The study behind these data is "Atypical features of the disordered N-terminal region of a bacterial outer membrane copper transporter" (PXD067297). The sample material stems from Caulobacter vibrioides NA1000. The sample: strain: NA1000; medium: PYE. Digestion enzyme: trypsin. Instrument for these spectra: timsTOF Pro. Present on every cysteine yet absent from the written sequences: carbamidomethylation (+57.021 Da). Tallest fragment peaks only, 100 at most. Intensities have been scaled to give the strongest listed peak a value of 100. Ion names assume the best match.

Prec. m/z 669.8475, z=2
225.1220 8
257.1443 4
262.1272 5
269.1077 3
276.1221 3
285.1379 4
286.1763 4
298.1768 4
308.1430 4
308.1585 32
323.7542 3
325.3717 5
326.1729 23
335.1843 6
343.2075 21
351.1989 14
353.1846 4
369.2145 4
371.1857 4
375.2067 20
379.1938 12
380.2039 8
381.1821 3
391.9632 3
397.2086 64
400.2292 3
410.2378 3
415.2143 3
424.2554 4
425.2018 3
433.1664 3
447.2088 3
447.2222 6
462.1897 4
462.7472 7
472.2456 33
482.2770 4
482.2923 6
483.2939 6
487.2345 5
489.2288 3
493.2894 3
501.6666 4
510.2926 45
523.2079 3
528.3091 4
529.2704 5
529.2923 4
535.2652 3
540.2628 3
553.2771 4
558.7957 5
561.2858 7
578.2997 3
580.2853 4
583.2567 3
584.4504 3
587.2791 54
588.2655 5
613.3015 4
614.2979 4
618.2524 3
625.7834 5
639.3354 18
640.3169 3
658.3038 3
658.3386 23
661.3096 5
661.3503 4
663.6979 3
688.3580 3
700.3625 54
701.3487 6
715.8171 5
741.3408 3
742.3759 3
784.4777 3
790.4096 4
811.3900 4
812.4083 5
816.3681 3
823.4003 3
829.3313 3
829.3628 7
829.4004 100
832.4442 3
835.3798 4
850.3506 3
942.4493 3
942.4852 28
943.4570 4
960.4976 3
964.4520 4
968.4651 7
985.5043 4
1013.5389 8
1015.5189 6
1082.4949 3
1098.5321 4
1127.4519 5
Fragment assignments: y3 +PAR (343.2075) | y4 +E (472.2456) | y5 +D (587.2791) | y6 +I (700.3625) | y7 +E (829.4004) | y7++ (415.2143) | y8 +L (942.4852) | y9 +A (1013.5389) | b2 +[Gln->pyro-Glu]-QL (225.1220) | b3 +T (326.1729) | b4 +A (397.2086) | b5 +L (510.2926) | b6 +E (639.3354) | y7-H2O (811.3900) | y8-H2O++ (462.7472) | b3-H2O (308.1585) | b4-H2O (379.1938) | a3 (298.1768) | a4 (369.2145) | int. LTA (286.1763)
Possible identities:
#1 [Gln->pyro-Glu]-QLTALEIDEPAR	99%
PTMs: cyclisation to pyroglutamate on the N-terminus; Molecular formula: C58H95N15O21; Monoisotopic mass: 1337.6827 Da; Intensity explained: 58%; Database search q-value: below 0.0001; Protein match: Maleylpyruvate isomerase (CCNA_03683, A0A0H3CFM6); Observed mass: 1337.680 Da; Order not shown by the fragments: Q1-L2, P10-R12
Likely also present: LEQFYPWPMK, 2+, precursor 669.83. Ions: y3 (375.2067) | y4 (561.2858) | y5 (658.3386) | b7 (964.4520) | y7 (968.4651)